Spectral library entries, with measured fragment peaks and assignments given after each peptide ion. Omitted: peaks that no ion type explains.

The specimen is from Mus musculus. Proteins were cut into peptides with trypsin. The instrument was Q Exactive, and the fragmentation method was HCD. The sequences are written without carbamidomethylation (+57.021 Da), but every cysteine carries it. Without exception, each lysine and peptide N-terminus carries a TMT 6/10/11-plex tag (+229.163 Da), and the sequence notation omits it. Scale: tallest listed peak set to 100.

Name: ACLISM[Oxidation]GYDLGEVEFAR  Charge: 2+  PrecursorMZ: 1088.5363
461.2385, Intensität 100 = b2; 230.1704, Intensität 93 = tag ion; 574.3226, Intensität 80 = b3; 301.2076, Intensität 63 = b1; 920.4846, Intensität 59 = y8;
546.3278, Intensität 54 = a3; 687.4066, Intensität 50 = b4; 1057.0380, Intensität 42 = prec-CH4SO++ isotope; 175.1192, Intensität 39 = y1; 273.2127, Intensität 37 = a1;
433.2437, Intensität 34 = a2; 393.2248, Intensität 32 = y3; 621.3362, Intensität 25 = y5; 1056.5355, Intensität 21 = prec-CH4SO++; 774.4392, Intensität 20 = b5;
659.4117, Intensität 17 = a4; 1426.6698, Intensität 16 = y13-CH4SO isotope; 120.0811, Intensität 15 = imm F; 1425.6659, Intensität 13 = y13-CH4SO; 1192.5890, Intensität 13 = b9-CH4SO;
158.0926, Intensität 11 = y1-NH3; 229.1185, Intensität 10 = DL internal; 136.0758, Intensität 9 = imm Y; 246.1276, Intensität 8 = CL-CO internal; 376.1997, Intensität 8 = y3-NH3;
229.1299, Intensität 7 = y2-NH3; 1539.7517, Intensität 7 = y14-CH4SO isotope; 246.1562, Intensität 7 = y2; 807.4010, Intensität 7 = y7; 746.4426, Intensität 7 = a5;
1339.6384, Intensität 6 = y12-CH4SO isotope; 201.1235, Intensität 6 = IS internal; 1255.5997, Intensität 6 = y11; 522.2684, Intensität 6 = y4; 1338.6331, Intensität 6 = y12-CH4SO;
187.0717, Intensität 6 = GE internal; 857.4747, Intensität 6 = b6-CH4SO; 1538.7502, Intensität 5 = y14-CH4SO; 756.4276, Intensität 5 = b5-H2O; 219.1129, Intensität 5 = FA internal;
1035.5145, Intensität 5 = y9; 914.4954, Intensität 4 = b7-CH4SO; 183.1131, Intensität 4 = IS-H2O internal; 274.1221, Intensität 4 = CL internal; 286.1400, Intensität 4 = DLG internal;
112.0873, Intensität 4 = imm R-NH3; 191.1183, Intensität 4 = FA-CO internal; 300.1559, Intensität 4 = LGE internal; 903.4655, Intensität 4 = b6-H2O
Match confidence: 99%

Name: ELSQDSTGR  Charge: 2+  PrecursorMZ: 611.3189
420.2207, Intensität 100 = y4; 359.2133, Intensität 60 = b1; 230.1705, Intensität 50 = tag ion; 802.4153, Intensität 47 = b5; 175.1192, Intensität 38 = y1;
472.2974, Intensität 32 = b2; 158.0927, Intensität 29 = y1-NH3; 331.2184, Intensität 28 = a1; 559.3298, Intensität 23 = b3; 863.4225, Intensität 20 = y8;
215.1141, Intensität 19 = y2-NH3; 687.3885, Intensität 13 = b4; 112.0874, Intensität 11 = imm R-NH3; 602.3123, Intensität 10 = prec-H2O++; 541.3201, Intensität 9 = b3-H2O;
750.3382, Intensität 9 = y7; 402.2108, Intensität 8 = y4-H2O; 444.3032, Intensität 8 = a2; 889.4485, Intensität 7 = b6; 232.1407, Intensität 6 = y2;
659.3923, Intensität 5 = a4; 331.1249, Intensität 5 = SQD internal; 316.1621, Intensität 5 = y3-NH3; 244.0932, Intensität 5 = QD internal; 403.1934, Intensität 5 = y4-NH3;
669.3743, Intensität 5 = b4-H2O
Match confidence: 99%

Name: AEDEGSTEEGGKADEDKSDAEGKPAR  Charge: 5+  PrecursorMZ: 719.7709
479.2884, Intensität 100 = y7++; 230.1705, Intensität 59 = tag ion; 545.2778, Intensität 49 = b3; 379.2485, Intensität 41 = y5++; 860.9321, Intensität 41 = b13++ isotope;
506.3005, Intensität 36 = y10+++; 860.4315, Intensität 32 = b13++; 880.0917, Intensität 28 = b19+++; 175.1192, Intensität 26 = y1; 587.6566, Intensität 22 = y12+++;
917.9401, Intensität 17 = b14++; 731.3356, Intensität 16 = b5; 674.3199, Intensität 16 = b4; 301.2078, Intensität 15 = b1; 430.2509, Intensität 14 = b2;
343.2087, Intensität 12 = y3; 102.0555, Intensität 12 = imm E; 758.9476, Intensität 12 = y10++; 957.5703, Intensität 10 = y7; 806.7797, Intensität 10 = y17+++;
716.3679, Intensität 10 = prec-NH3^5; 919.4246, Intensität 9 = b7; 818.3715, Intensität 9 = b6; 560.3240, Intensität 9 = DKS internal; 1039.9794, Intensität 9 = b16++;
716.5687, Intensität 9 = prec-NH3^5 isotope; 800.3632, Intensität 8 = b6-H2O; 849.7953, Intensität 8 = y18+++; 1048.4651, Intensität 7 = b8; 974.5129, Intensität 7 = y22+++;
716.1685, Intensität 7 = prec-H2O^5; 716.7709, Intensität 6 = prec-NH3^5 2nd isotope; 955.5042, Intensität 6 = y21+++; 901.4144, Intensität 6 = b7-H2O; 880.9794, Intensität 6 = y12++
Match confidence: 99%